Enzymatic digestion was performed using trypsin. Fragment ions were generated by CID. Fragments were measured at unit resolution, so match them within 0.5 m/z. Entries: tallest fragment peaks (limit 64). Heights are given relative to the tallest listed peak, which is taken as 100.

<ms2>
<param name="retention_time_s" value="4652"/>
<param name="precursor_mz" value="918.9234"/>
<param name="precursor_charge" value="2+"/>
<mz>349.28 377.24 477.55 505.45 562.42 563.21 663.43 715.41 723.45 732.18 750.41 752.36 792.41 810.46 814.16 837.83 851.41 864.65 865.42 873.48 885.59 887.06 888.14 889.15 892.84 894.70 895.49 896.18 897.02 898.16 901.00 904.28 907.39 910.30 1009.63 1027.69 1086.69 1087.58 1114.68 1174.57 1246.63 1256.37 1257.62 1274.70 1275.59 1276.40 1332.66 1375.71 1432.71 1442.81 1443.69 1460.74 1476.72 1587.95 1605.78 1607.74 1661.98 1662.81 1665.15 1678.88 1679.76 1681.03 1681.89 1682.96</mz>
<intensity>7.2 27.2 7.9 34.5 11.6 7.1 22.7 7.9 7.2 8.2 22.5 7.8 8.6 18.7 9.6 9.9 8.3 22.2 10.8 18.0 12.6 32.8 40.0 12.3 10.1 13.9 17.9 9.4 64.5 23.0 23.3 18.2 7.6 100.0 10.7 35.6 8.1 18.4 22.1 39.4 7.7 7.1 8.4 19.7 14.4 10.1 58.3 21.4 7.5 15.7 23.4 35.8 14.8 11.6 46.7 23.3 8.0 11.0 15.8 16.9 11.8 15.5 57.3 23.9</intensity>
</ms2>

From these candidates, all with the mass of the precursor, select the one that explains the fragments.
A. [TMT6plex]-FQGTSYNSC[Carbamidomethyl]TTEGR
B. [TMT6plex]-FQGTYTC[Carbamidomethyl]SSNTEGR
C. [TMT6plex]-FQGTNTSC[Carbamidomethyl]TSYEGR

Option A.

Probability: 99%
Peaks accounted for:
723.45  y6
810.46  y7
1087.58  y9
1174.57  y10
1275.59  y11
1332.66  y12
1460.74  y13
377.24  b1
505.45  b2
562.42  b3
663.43  b4
750.41  b5
1027.69  b7
1114.68  b8
1274.70  b9
1375.71  b10
1476.72  b11
1605.78  b12
1662.81  b13
792.41  y7-H2O
907.39  y8-NH3
1443.69  y13-NH3
895.49  b6-H2O
1009.63  b7-H2O
349.28  a1
477.55  a2
885.59  a6
1086.69  a8
1246.63  a9
1257.62  b9-NH3 or y11-H2O
910.30  precursor-H2O++
1276.40  y11 M+1